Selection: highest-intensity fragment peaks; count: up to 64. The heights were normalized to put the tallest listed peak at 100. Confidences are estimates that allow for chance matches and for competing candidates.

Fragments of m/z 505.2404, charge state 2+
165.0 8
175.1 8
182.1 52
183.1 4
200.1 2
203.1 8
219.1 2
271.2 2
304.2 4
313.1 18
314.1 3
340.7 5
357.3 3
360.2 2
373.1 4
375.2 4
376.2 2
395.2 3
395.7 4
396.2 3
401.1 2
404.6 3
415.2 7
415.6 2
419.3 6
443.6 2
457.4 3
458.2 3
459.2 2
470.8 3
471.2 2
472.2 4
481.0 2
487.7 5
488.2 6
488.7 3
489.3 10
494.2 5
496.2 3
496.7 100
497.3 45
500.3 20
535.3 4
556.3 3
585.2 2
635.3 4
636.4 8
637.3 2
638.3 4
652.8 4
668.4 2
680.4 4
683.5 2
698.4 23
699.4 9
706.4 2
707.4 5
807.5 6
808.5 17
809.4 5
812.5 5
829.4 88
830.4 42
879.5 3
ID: MATATDLMR - 0.95
Mods: none
Molecular formula: C40H72N12O14S2
Calculated mass: 1008.4732 Da
Precursor mass error: -6.9 ppm
Intensity explained: 21%
Bonds covered: 4 of 8
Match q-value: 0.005
Source protein: Calmodulin (AB1Y20_001329, A0AB34KD48)
Observed mass: 1008.466 Da
Order not shown by the fragments: M1-A2, T5-D6, L7-R9
Peak identities:
* 203.1 = b2
* 304.2 = b3
* 357.3 = b4-H2O
* 375.2 = b4
* 419.3 = y3
* 496.7 = p-H2O^2
* 635.3 = y5
* 706.4 = y6

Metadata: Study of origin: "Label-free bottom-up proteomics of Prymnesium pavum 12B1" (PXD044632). The biological source of the sample is Prymnesium parvum. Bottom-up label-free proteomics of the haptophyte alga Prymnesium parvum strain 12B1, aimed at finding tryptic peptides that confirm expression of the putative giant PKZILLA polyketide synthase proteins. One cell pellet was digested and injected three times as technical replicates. Conditions of this sample: strain: 12B1; material: lyophilized cell pellet; extract: tryptic peptides (urea/SDS lysate). Peptides were produced with trypsin as the protease. Measured on Orbitrap Fusion (CID). Expect fragment mass errors of up to 0.5 m/z.